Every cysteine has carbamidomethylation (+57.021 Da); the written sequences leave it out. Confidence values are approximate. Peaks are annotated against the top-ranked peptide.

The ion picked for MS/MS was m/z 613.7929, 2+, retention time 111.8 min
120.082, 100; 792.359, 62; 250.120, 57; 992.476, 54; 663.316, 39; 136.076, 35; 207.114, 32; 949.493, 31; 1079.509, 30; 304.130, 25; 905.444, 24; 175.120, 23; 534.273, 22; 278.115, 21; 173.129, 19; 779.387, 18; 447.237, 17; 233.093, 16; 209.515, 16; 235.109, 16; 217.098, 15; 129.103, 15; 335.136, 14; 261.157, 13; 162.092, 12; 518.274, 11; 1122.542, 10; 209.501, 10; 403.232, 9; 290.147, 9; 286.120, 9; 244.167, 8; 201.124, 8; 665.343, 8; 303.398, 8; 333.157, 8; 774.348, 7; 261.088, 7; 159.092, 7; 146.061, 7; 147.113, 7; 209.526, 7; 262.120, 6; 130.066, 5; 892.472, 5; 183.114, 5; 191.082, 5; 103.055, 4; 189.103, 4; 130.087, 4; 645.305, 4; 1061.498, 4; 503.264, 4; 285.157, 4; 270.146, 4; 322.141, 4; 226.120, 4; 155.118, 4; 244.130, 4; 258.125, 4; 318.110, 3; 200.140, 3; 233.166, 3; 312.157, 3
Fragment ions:
- 175.120: y1 +R
- 290.147: y2 +D
- 403.232: y3 +I
- 534.273: y4 +M
- 663.316: y5 +E
- 792.359: y6 +E
- 905.444: y7 +L
- 992.476: y8 +S
- 1079.509: y9 +S
- 235.109: b2 +FS
- 322.141: b3 +S
- 645.305: y5-H2O
- 774.348: y6-H2O
- 1061.498: y9-H2O
- 217.098: b2-H2O
- 304.130: b3-H2O
- 207.114: a2
- 173.129: internal-SL-CO
- 183.114: internal-SL-H2O
- 201.124: internal-SL
- 120.082: imm. F
Peptide: FSSLEEMIDR
Confidence: 0.99
Modified residues: none; Elemental formula: C52H83N13O19S; Theoretical neutral mass: 1225.5649 Da; Mass error: +5.2 ppm; Explained intensity: 53%; Backbone bonds with an ion: 9 of 9; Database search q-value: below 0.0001; Order not shown by the fragments: none
Likely also present: NYGINFAWNK (2+), giving y1 147.113, y2 261.157, b2 278.115, b3 335.136, y3 447.237, y4 518.274, y5 665.343, y6 779.387, y7 892.472, y8 949.493

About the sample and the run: The sample comes from Drosophila melanogaster. Protease used: trypsin. The peptide ions were fragmented by HCD.